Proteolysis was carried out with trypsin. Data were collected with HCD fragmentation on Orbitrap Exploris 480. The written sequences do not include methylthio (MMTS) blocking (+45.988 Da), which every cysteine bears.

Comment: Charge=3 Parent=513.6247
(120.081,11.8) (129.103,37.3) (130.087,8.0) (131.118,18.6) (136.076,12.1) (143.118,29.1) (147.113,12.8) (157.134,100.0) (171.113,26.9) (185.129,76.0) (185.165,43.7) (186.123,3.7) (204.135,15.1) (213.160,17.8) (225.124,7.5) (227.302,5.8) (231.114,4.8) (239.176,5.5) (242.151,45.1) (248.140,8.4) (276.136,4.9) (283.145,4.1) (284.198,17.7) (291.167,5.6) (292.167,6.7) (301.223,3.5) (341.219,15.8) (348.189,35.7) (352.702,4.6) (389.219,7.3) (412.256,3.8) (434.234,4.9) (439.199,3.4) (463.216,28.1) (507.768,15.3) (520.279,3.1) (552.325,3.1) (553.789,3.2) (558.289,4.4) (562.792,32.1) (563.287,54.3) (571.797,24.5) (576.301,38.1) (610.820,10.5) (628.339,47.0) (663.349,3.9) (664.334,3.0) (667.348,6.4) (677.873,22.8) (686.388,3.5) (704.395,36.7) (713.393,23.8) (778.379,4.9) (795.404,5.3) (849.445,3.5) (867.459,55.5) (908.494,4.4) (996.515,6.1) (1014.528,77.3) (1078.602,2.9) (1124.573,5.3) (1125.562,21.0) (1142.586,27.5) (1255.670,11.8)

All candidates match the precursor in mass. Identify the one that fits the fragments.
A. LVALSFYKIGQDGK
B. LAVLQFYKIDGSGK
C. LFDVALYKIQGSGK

The answer is B. b and y ions that find a matching peak: 10 for A, 20 for B and 5 for C.

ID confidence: 0.99
Annotation: y1 +K 147.113, y2 +G 204.135, y3 +S 291.167, y4 +G 348.189, y5 +D 463.216, y6 +I 576.301, y7 +K 704.395, y7^2+ 352.702, y8 +Y 867.459, y8^2+ 434.234, y9 +F 1014.528, y9^2+ 507.768, y10 +Q 1142.586, y10^2+ 571.797, y11 +L 1255.670, y11^2+ 628.339, y12^2+ +V 677.873, y13^2+ +A 713.393, b2 +LA 185.129, b3 +V 284.198, y1-H2O 129.103, y1-NH3 130.087, y2-H2O 186.123, y6-H2O 558.289, y7-H2O 686.388, y8-H2O 849.445, y9-H2O 996.515, y10-H2O 1124.573, y10-NH3 1125.562, y10-H2O^2+ 562.792, y10-NH3^2+ 563.287, a2 157.134, int AV-CO 143.118, int AV 171.113, int VL-CO 185.165, int VL 213.160, int LQ 242.151, int QF-CO 248.140, int QF 276.136, int YK 292.167, int VLQ 341.219, int LQF 389.219, int AVLQ 412.256, int QFY 439.199, int YKID 520.279, immonium F 120.081, immonium Y 136.076